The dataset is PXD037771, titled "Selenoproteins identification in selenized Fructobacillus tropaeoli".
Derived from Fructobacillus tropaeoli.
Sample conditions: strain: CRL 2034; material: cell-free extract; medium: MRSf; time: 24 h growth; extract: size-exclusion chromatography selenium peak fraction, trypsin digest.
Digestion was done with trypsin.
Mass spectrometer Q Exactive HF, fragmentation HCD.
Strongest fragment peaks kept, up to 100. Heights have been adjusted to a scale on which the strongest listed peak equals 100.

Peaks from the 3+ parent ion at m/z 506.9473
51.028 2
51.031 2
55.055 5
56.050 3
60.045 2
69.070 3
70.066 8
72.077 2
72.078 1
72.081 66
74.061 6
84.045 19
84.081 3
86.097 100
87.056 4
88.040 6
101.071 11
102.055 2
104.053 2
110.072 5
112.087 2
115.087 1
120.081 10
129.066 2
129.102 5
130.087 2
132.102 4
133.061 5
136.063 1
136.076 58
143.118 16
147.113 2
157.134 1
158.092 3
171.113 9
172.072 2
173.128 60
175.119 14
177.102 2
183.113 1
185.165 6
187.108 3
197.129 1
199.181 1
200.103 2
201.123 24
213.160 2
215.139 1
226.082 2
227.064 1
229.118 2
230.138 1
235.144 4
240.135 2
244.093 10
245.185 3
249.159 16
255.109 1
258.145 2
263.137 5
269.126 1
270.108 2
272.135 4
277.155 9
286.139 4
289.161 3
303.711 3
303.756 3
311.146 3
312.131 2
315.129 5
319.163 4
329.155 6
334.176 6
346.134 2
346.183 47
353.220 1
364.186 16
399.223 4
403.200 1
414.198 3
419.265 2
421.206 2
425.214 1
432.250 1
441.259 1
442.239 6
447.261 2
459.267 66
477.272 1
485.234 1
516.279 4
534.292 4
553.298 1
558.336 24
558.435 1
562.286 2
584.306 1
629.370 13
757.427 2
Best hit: SLYLGIDQAVIGNR
Assignment confidence: 99%
Elemental formula: C67H111N19O21
Precursor error: -0.1 ppm
Intensity explained: 82%
Bond coverage: 11 of 13
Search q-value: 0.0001
Taxon: Fructobacillus tropaeoli
Neutral mass: 1517.820 Da
Stretches of unproven order: S1-L2, I6-D7
Marked peaks: 60.045 a1, 72.081 Imm-V, 84.045 Imm-Q-NH3, 86.097 Imm-L/I, 87.056 Imm-N, 88.040 Imm-D, 101.071 Imm-Q, 112.087 Imm-R-NH3, 136.076 Imm-Y, 143.118 internal LG-CO, 158.092 y1-NH3, 171.113 internal LG, 172.072 internal GN, 173.128 a2, 175.119 y1, 183.113 b2-H2O, 185.165 internal VI-CO, 200.103 internal QA, 201.123 b2, 213.160 internal VI, 229.118 internal ID, 230.138 y4²⁺, 244.093 internal DQ, 249.159 internal LY-CO, 272.135 y2-NH3, 277.155 internal LY, 286.139 internal GID, 289.161 y2, 315.129 internal DQA, 329.155 y3-NH3, 334.176 internal YLG, 346.183 y3, 364.186 b3, 399.223 internal LGID, 414.198 internal GIDQ, 441.259 y4-H2O, 442.239 y4-NH3, 447.261 internal LYLG, 459.267 y4, 477.272 b4, 516.279 b5-H2O, 534.292 b5, 558.336 y5, 629.370 y6, 757.427 y7